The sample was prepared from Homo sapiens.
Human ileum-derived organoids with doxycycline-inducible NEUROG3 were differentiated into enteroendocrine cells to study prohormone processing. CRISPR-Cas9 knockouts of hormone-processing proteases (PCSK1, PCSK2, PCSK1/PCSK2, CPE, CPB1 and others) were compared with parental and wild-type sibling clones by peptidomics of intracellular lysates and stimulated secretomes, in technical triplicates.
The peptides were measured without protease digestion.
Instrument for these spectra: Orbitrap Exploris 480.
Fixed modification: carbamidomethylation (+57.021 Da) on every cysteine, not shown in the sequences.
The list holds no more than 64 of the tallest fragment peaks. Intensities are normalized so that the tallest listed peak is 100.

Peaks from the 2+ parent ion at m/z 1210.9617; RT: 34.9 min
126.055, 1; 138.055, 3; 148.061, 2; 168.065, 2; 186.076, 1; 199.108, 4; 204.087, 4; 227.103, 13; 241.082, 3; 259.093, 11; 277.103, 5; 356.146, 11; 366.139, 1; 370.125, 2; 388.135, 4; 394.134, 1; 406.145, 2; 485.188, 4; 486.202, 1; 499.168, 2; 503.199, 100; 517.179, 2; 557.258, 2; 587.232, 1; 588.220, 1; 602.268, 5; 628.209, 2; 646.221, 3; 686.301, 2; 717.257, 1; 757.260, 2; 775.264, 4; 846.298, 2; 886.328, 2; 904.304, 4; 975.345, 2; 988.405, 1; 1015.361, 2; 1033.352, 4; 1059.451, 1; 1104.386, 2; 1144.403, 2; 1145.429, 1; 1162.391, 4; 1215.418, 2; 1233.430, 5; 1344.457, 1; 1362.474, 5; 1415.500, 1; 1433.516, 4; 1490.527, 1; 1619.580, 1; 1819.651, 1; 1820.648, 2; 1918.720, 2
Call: EEEEEEEEEAEAGEEAVPEEE
Reliability: 99%
Chemical formula: C96H141N21O52
Bond coverage: 18 of 20
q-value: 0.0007
Organism: Homo sapiens
Stretches of unproven order: E15-A16
Fragment assignments: [(148.061, "y1"), (199.108, "internal PE-28"), (227.103, "internal PE"), (241.082, "b2-18"), (259.093, "b2"), (277.103, "y2"), (356.146, "internal PEE"), (370.125, "b3-18"), (388.135, "b3"), (406.145, "y3"), (485.188, "y4-18"), (499.168, "b4-18"), (503.199, "y4"), (517.179, "b4"), (602.268, "y5"), (628.209, "b5-18"), (646.221, "b5"), (757.260, "b6-18"), (775.264, "b6"), (904.304, "b7"), (988.405, "y9"), (1033.352, "b8"), (1059.451, "y10"), (1162.391, "b9"), (1215.418, "b10-18"), (1233.430, "b10"), (1344.457, "b11-18"), (1362.474, "b11"), (1415.500, "b12-18"), (1433.516, "b12"), (1490.527, "b13"), (1619.580, "b14"), (1819.651, "b16"), (1820.648, "b16 13C"), (1918.720, "b17")]